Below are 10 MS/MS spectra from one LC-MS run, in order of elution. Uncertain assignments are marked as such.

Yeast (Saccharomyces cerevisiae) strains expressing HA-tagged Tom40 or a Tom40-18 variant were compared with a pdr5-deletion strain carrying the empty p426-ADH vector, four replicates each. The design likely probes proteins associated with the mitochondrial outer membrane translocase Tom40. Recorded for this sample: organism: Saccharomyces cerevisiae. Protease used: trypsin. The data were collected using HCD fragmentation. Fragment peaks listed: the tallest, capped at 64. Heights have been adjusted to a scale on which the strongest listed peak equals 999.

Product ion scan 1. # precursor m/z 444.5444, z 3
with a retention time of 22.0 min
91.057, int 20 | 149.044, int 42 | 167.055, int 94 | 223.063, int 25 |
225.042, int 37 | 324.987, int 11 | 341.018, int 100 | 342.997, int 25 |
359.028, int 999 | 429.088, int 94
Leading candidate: HHSSTSTTSSTAK
Match probability: 60%
Neutral mass: 1330.611 Da
Assignments: none made

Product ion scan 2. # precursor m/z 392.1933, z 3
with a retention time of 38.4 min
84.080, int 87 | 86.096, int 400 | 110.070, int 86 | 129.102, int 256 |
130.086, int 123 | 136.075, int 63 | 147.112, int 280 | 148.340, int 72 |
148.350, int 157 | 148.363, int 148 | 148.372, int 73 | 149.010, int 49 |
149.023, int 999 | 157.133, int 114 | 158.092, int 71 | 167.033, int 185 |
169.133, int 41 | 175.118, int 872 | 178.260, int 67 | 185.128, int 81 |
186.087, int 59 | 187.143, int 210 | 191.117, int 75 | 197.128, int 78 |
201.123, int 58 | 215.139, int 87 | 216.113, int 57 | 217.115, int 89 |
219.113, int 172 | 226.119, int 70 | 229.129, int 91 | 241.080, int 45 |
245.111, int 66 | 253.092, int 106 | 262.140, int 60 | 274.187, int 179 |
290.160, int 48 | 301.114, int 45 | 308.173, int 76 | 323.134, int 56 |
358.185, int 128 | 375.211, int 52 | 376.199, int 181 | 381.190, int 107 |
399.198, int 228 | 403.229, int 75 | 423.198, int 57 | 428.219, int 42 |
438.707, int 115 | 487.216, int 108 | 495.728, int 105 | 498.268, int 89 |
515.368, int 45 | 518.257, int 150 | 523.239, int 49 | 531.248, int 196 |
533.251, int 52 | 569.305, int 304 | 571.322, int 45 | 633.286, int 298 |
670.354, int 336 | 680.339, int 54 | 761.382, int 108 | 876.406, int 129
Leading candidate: IANDKDDEVR
Match probability: 99%
Calculated mass: 1173.5626 Da; Precursor mass error: -3.8 ppm; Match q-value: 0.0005; Neutral mass: 1173.558 Da
Assignments:
| m/z | ion |
|---|---|
| 175.12 | y1 |
| 86.10 | immonium L/I |
| 633.29 | y5 |
| 531.25 | y9(2+) |
| 274.19 | y2 |
| 518.26 | y4 |
| 876.41 | y7 |
| 438.71 | y7(2+) |
| 157.13 | a2 |
| 761.38 | y6 |
| 487.22 | y8-17(2+) |
| 381.19 | y6(2+) |
| 495.73 | y8(2+) |
| 84.08 | immonium K-17 |
| 185.13 | b2 |
| 403.23 | y3 |
| 158.09 | y1-17 |
| 301.11 | internal-AND |

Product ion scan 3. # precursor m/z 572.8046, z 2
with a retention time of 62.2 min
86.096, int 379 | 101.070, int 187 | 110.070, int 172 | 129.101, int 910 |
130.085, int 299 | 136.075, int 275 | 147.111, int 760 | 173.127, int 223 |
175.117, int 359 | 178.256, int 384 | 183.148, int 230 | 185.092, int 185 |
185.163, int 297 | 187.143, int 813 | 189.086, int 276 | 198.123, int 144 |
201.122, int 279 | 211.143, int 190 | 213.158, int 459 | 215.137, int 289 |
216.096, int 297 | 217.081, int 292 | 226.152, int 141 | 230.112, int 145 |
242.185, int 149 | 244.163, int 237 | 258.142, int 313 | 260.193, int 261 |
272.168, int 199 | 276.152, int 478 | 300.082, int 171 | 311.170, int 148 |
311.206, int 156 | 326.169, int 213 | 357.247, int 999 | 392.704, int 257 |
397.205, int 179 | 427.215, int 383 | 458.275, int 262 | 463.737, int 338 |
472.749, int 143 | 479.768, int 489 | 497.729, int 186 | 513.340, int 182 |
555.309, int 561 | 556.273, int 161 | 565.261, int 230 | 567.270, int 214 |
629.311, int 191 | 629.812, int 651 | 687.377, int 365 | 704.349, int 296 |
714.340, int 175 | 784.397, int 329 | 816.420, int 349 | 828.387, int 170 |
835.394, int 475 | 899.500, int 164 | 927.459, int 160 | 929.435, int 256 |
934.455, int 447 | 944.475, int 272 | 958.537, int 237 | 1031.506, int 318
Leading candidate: LSQEC[+71.0371]GVPIK
Match probability: 90%
Neutral mass: 1143.595 Da
Assignments:
| m/z | ion |
|---|---|
| 357.25 | y3 |
| 129.10 | y1-18 |
| 147.11 | y1 |
| 86.10 | immonium L/I |
| 687.38 | y6 |
| 816.42 | y7 |
| 463.74 | y8-18(2+) |
| 1031.51 | y9 |
| 130.09 | y1-17 |
| 201.12 | b2 |
| 944.48 | y8 |
| 260.19 | y2 |
| 173.13 | a2 |
| 101.07 | immonium Q |
| 513.34 | y5 |
| 927.46 | y8-17 |
| 242.19 | y2-18 |
| 311.17 | b3-18 |
| 472.75 | y8(2+) |

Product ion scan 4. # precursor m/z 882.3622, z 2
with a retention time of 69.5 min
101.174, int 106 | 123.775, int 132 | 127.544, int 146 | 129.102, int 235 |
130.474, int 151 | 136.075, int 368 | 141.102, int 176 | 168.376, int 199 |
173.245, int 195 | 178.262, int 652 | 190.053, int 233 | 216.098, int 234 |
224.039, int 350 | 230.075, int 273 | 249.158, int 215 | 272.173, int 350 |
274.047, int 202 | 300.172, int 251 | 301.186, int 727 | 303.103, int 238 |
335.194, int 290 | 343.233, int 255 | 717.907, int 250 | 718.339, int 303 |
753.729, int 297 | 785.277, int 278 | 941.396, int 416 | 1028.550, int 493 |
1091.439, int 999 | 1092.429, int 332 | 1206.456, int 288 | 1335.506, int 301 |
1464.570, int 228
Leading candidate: LWEEDPDQEEC[+71.0371]SGR
Match probability: 90%
Neutral mass: 1762.710 Da
Assignments:
| m/z | ion |
|---|---|
| 1091.44 | y9 |
| 272.17 | a2 |
| 1335.51 | y11 |
| 1206.46 | y10 |
| 300.17 | b2 |
| 1464.57 | y12 |

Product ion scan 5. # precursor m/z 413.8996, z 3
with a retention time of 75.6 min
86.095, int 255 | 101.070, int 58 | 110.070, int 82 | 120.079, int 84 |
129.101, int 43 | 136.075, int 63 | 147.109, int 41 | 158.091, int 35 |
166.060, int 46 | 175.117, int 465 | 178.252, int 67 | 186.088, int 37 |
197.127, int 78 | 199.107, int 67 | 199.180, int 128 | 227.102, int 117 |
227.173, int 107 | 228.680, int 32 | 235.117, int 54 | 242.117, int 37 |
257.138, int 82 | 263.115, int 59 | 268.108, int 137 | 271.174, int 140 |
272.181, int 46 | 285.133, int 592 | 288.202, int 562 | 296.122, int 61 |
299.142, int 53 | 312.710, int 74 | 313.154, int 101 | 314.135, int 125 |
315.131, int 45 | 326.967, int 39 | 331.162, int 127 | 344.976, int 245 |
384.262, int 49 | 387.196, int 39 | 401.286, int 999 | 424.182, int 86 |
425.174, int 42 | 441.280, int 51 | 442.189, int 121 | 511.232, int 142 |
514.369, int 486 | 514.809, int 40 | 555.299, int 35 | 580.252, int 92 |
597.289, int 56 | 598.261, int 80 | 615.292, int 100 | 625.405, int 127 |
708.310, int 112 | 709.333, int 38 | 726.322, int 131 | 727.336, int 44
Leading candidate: FHPESQLLLR
Match probability: 99%
Calculated mass: 1238.6772 Da; Precursor mass error: -0.1 ppm; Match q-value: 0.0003; Neutral mass: 1238.677 Da
Assignments:
| m/z | ion |
|---|---|
| 401.29 | y3 |
| 285.13 | b2 |
| 288.20 | y2 |
| 514.37 | y4 |
| 175.12 | y1 |
| 86.10 | immonium L/I |
| 511.23 | b4 |
| 271.17 | y2-17 |
| 726.32 | b6 |
| 199.18 | internal-LL-28 |
| 625.41 | y5-17 |
| 314.14 | internal-PES |
| 442.19 | internal-PESQ |
| 227.10 | internal-PE |
| 708.31 | b6-18 |
| 227.17 | internal-LL |
| 580.25 | b5-18 |
| 120.08 | immonium F |
| 257.14 | a2 |
| 110.07 | immonium H |
| 598.26 | b5 |
| 199.11 | internal-PE-28 |
| 296.12 | internal-PES-18 |
| 101.07 | immonium Q |
| 235.12 | internal-HP |
| 384.26 | y3-17 |
| 158.09 | y1-17 |

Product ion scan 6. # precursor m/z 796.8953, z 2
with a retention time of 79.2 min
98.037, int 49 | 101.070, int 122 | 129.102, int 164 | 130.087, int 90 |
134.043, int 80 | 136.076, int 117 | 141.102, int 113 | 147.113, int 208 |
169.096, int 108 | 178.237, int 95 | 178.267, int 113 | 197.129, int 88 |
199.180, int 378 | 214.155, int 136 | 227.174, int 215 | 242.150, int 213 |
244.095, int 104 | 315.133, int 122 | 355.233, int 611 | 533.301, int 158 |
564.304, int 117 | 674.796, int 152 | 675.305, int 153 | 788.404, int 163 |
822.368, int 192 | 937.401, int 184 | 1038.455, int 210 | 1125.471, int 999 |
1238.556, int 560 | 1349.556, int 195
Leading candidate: LLQISTDC[+71.0371]DSDALK
Match probability: 90%
Neutral mass: 1591.776 Da
Assignments:
| m/z | ion |
|---|---|
| 1125.47 | y10 |
| 355.23 | b3 |
| 1238.56 | y11 |
| 199.18 | a2 |
| 227.17 | b2 |
| 242.15 | internal-LQ |
| 1038.46 | y9 |
| 147.11 | y1 |
| 822.37 | y7 |
| 937.40 | y8 |
| 129.10 | y1-18 |
| 533.30 | y5 |
| 675.31 | y12-17(2+) |
| 674.80 | y12-18(2+) |
| 214.16 | internal-LQ-28 |
| 101.07 | immonium Q |
| 130.09 | y1-17 |

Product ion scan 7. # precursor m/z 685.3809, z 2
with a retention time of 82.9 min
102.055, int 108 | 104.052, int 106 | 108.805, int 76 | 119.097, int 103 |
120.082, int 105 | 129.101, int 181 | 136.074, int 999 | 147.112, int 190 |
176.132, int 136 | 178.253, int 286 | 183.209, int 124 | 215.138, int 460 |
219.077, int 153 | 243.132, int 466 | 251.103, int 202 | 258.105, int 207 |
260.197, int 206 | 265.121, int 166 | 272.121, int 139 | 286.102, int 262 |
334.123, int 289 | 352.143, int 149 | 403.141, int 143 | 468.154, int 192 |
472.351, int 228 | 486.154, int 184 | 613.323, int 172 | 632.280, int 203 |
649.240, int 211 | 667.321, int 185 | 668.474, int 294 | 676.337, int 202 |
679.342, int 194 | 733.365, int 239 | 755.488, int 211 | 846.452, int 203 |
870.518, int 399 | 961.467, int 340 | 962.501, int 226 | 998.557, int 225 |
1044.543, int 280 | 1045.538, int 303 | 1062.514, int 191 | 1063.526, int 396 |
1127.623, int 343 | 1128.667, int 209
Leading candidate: LEEQDSPVLVLK
Match probability: 99%
Calculated mass: 1368.7500 Da; Precursor mass error: -2.0 ppm; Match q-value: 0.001; Neutral mass: 1368.747 Da
Assignments:
| m/z | ion |
|---|---|
| 243.13 | b2 |
| 215.14 | a2 |
| 870.52 | y8 |
| 1127.62 | y10 |
| 668.47 | y6 |
| 472.35 | y4 |
| 755.49 | y7 |
| 260.20 | y2 |
| 147.11 | y1 |
| 129.10 | y1-18 |
| 102.06 | immonium E |

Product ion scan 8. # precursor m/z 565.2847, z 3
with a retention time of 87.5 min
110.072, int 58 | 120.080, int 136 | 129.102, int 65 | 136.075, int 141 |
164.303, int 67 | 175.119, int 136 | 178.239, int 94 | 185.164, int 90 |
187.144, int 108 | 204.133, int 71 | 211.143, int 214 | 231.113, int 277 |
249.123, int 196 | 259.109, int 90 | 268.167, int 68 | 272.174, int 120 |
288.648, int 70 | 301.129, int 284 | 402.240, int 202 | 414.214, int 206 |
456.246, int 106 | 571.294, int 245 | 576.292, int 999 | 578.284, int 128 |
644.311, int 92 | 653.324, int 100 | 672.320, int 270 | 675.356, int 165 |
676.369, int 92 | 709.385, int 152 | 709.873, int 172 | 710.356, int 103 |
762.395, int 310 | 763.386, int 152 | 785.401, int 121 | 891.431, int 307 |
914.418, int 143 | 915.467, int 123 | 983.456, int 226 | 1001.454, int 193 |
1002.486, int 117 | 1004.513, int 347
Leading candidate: EFLYHLESVC[+71.0371]NIR
Match probability: 90%
Neutral mass: 1692.832 Da
Assignments:
| m/z | ion |
|---|---|
| 576.29 | y4 |
| 1004.51 | y8 |
| 762.40 | y6 |
| 891.43 | y7 |
| 301.13 | internal-YH |
| 672.32 | b5-18 |
| 571.29 | y9(2+) |
| 414.21 | internal-LYH |
| 402.24 | y3 |
| 249.12 | a2 |
| 1001.45 | b8-18 |
| 675.36 | y5 |
| 136.08 | immonium Y |
| 175.12 | y1 |
| 120.08 | immonium F |
| 785.40 | b6-18 |
| 644.31 | y10-17(2+) |
| 259.11 | b2-18 |
| 288.65 | y4(2+) |
| 110.07 | immonium H |

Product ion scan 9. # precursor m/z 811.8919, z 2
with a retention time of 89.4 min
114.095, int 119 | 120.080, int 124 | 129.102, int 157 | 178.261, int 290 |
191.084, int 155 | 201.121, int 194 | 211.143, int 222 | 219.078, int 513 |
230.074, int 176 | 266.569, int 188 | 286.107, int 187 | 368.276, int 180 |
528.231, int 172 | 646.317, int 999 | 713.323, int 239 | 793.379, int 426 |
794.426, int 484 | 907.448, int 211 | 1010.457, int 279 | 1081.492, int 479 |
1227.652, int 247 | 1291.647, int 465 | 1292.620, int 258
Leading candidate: SMIPLADM[Oxidation]LNADTSK
Match probability: 90%
Calculated mass: 1621.7691 Da; Precursor mass error: +0.1 ppm; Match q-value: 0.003; Neutral mass: 1621.769 Da
Assignments:
| m/z | ion |
|---|---|
| 646.32 | y12(2+) |
| 219.08 | b2 |
| 1081.49 | y10 |
| 1010.46 | y9 |
| 129.10 | y1-18 |
| 191.08 | a2 |

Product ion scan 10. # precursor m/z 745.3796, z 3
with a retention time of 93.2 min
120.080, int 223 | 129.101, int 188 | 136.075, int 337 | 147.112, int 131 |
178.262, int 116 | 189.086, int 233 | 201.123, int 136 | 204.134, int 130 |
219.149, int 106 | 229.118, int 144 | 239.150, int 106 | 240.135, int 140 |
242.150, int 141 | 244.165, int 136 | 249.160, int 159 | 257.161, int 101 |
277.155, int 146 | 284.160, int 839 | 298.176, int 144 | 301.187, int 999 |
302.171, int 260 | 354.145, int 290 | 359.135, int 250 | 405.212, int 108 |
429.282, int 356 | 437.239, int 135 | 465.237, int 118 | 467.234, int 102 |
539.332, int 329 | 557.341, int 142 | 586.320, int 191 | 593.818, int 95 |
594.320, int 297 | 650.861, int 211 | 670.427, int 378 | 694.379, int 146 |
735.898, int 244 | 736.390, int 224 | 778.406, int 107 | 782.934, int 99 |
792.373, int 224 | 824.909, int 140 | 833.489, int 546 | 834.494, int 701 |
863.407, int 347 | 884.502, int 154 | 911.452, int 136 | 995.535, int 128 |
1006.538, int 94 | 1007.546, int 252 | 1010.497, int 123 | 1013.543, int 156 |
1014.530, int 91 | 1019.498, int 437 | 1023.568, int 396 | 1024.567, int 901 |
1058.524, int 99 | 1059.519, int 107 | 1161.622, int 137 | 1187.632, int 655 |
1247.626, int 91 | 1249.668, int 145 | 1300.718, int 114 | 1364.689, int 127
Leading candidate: SAADKIPGGNFYEYLINHPK
Match probability: 90%
Calculated mass: 2233.1168 Da; Precursor mass error: +0.1 ppm; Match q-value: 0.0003; Neutral mass: 2233.117 Da
Assignments:
| m/z | ion |
|---|---|
| 136.08 | immonium Y |
| 120.08 | immonium F |
| 586.32 | b6 |
| 129.10 | y1-18 |
| 1013.54 | y8 |
| 884.50 | y7 |
| 824.91 | y14(2+) |
| 244.17 | y2 |
| 911.45 | b10 |
| 147.11 | y1 |
| 995.54 | y8-18 |
| 1059.52 | b11 M+1 |
| 1058.52 | b11 |